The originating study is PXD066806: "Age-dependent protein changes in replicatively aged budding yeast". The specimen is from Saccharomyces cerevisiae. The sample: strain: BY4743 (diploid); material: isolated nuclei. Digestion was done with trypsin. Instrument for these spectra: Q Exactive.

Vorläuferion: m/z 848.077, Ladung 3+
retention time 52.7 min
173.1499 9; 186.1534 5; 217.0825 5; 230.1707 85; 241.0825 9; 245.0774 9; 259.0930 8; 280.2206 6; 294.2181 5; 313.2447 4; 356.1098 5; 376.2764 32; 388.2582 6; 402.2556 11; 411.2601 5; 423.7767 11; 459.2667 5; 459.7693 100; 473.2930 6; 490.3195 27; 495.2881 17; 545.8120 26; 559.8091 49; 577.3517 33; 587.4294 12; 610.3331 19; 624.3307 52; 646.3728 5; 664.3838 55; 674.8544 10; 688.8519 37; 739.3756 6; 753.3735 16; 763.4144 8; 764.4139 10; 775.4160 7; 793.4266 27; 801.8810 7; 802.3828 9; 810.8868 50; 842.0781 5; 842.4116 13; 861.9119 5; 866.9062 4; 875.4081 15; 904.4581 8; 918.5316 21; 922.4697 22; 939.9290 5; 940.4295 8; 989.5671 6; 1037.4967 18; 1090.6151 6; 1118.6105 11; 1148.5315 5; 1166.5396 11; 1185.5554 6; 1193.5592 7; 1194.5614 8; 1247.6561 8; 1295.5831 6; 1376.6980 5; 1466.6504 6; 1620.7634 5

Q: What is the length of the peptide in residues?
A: 16 residues.

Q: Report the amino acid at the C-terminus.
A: Residue: lysine (K).

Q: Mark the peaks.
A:
internal-SE	217.0825
intact tag	230.1707
internal-EE-H2O	241.0825
internal-ED	245.0774
internal-EE	259.0930
b(1)(2+)	294.2181
y(1)	376.2764
b(3)(2+)	402.2556
b(4)(2+)	459.7693
y(2)-NH3	473.2930
y(2)	490.3195
b(5)(2+)	495.2881
b(6)(2+)	559.8091
y(3)	577.3517
b(1)	587.4294
b(7)(2+)	624.3307
y(4)-H2O	646.3728
y(4)	664.3838
b(8)(2+)	688.8519
b(9)(2+)	753.3735
y(5)-H2O	775.4160
y(5)	793.4266
b(10)-H2O(2+)	801.8810
b(10)-H2O(2+)+i	802.3828
b(10)(2+)	810.8868
prec-H2O(3+)	842.0781
prec-NH3(3+)	842.4116
b(11)(2+)	875.4081
y(6)-H2O	904.4581
b(4)	918.5316
y(6)	922.4697
b(12)(2+)	939.9290
b(12)(2+)+i	940.4295
b(5)	989.5671
y(7)	1037.4967
a(6)	1090.6151
b(6)	1118.6105
y(8)-H2O	1148.5315
y(8)	1166.5396
b(7)	1247.6561
y(9)	1295.5831
b(8)	1376.6980
b(10)	1620.7634

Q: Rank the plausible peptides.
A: [TMT6plex]-K[TMT6plex]SEDAEEEEDEESSNK[TMT6plex]
Assignment confidence: 0.99

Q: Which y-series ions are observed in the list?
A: y1, y2, y3, y4, y5, y6, y7, y8 and y9.

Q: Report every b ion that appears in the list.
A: b1, b3, b4, b5, b6, b7, b8, b9, b10, b11 and b12.